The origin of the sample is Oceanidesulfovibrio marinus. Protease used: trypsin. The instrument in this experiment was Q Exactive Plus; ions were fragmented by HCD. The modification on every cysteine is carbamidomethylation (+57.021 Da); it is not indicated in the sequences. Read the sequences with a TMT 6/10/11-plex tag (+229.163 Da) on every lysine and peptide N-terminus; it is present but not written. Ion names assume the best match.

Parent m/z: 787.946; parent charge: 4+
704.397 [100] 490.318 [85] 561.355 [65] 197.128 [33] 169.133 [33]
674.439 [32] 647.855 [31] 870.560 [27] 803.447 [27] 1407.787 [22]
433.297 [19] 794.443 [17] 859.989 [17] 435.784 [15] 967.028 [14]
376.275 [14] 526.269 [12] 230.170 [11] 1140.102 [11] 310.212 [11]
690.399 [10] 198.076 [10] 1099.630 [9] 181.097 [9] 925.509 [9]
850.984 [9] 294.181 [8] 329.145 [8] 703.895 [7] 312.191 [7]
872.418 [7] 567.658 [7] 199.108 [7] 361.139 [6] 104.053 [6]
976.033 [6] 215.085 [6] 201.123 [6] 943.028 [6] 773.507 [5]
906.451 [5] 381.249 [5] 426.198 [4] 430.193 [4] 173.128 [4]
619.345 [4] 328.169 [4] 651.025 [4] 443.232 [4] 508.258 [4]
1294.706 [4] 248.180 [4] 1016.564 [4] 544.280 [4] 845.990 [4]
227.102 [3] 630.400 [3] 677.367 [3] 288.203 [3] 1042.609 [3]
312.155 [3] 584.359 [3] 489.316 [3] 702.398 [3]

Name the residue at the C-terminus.
Lysine [K].

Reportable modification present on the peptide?
Nope.

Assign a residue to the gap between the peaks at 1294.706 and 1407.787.
The difference is 113.081, which corresponds to leucine or isoleucine (L/I), residue mass 113.084.

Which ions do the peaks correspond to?
y1 +K = 376.275; y2 +G = 433.297; y3 +G = 490.318; y4 +A = 561.355; y5 +I = 674.439; y6 +V = 773.507; y7 +P = 870.560; y7++ = 435.784; y9 +GD = 1042.609; y10 +G = 1099.630; b6++ = 619.345; b7 +G = 1294.706; b7++ = 647.855; b8 +I = 1407.787; b8++ = 704.397; b10++ +PT = 803.447; b11++ +I = 859.989; b12++ +M = 925.509; b13++ +T = 976.033; b17++ = 1140.102; b10-H2O++ = 794.443; b11-H2O++ = 850.984; b13-H2O++ = 967.028; b14-H2O++ = 1016.564; internal PV-CO = 169.133; internal TV-CO = 173.128; internal PT-H2O = 181.097; internal PV = 197.128; internal PT = 199.108; internal TV = 201.123; internal IPT-H2O = 294.181; internal PVI = 310.212; internal DPV = 312.155; internal IPT = 312.191; internal VGGD = 329.145; internal PVIA = 381.249; internal PTIM = 443.232; internal PTIMT = 544.280; M immonium = 104.053; intact tag = 230.170

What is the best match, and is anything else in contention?
KYTEEQGIPTIMTVGGDPVIAGGK [99%]

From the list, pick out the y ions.
y1, y2, y3, y4, y5, y6, y7, y9 and y10.

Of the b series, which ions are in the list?
b6, b7, b8, b10, b11, b12, b13 and b17.

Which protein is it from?
ABC transporter substrate-binding protein (E8L03_15205, A0ABX6NKN9), residues 113 to 136 (not unique: other genes encoding it, 1).